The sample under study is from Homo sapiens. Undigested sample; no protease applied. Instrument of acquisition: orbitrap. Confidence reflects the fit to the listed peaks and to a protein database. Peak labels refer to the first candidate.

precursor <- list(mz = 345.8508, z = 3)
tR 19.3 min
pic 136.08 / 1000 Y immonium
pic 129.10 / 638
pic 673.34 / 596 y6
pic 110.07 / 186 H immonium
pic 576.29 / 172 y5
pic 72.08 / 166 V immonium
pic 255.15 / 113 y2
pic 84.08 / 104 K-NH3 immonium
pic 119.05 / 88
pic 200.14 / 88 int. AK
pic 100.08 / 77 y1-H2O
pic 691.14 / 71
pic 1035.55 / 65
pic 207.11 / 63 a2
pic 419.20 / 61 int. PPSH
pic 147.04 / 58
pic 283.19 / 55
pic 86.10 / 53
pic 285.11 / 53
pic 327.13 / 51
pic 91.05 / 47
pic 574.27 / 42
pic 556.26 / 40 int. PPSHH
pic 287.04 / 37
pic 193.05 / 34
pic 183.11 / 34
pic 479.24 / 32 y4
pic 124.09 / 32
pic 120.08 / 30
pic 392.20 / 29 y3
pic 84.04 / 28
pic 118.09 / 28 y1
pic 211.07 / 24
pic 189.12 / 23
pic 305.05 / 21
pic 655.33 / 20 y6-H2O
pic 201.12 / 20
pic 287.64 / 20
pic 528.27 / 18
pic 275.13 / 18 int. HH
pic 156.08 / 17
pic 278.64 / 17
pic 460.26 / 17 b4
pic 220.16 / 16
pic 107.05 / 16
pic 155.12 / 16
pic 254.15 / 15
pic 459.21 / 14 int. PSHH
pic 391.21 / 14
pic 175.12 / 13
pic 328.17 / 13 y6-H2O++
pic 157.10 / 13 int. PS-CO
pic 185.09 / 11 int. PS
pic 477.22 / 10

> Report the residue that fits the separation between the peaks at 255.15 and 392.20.
The residue mass of histidine (H) is 137.06, which matches the gap of 137.05.

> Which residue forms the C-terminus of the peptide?
V, valine.

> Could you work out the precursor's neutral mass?
1034.531 Da, which is the difference m/z − 1.00728 multiplied by 3.

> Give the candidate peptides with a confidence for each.
YAKPPSHHV
Match confidence: 99%

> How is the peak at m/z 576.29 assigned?
Assignment for m/z 576.29: y5, i.e. the last 5 residues (PSHHV), charge 1+.

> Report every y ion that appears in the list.
y1, y2, y3, y4, y5 and y6.

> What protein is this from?
TANK-binding kinase 1-binding protein 1 (TBKBP1, A7MCY6), residues 444 to 452.

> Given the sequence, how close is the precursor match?
+0.8 ppm, based on a calculated m/z of 345.8505.